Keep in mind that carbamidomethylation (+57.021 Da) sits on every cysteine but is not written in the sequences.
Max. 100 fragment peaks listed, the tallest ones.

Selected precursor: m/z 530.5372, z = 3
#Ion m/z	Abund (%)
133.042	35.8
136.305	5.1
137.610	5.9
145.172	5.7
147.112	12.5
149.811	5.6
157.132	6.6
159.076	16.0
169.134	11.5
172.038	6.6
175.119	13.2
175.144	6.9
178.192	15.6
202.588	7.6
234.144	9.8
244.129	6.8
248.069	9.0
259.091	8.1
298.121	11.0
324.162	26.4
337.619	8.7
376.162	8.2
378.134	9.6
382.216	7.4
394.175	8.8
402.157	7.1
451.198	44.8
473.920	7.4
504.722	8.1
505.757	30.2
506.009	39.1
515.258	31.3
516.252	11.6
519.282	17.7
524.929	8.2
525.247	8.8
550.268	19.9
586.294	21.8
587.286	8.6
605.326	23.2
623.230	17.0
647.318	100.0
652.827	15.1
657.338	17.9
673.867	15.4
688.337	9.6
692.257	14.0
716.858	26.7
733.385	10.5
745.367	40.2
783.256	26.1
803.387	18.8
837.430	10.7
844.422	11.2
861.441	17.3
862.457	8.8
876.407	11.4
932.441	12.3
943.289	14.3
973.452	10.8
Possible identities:
* KSCCSCCPVGCSK | secure
Formula: C58H100N20O22S5; Intensity explained: 34%; Bonds covered: 9 of 12; Measured neutral mass: 1588.590 Da
Ion assignments: 133.042 (imm(C(cam))); 147.112 (y1); 234.144 (y2); 324.162 (y6++); 376.162 (b3); 394.175 (y3); 451.198 (y4); 550.268 (y5); 623.230 (b5); 647.318 (y6); 783.256 (b6); 943.289 (b7)

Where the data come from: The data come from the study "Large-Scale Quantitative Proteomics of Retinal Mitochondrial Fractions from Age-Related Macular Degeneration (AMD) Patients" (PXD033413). Taxonomy: Homo sapiens. Conditions of this sample: material: retinal pigment epithelium, organelle-enriched fraction; clinical group: no AMD (Minnesota Grading System stage 1). Protease used: trypsin. The instrument used was Orbitrap Fusion Lumos.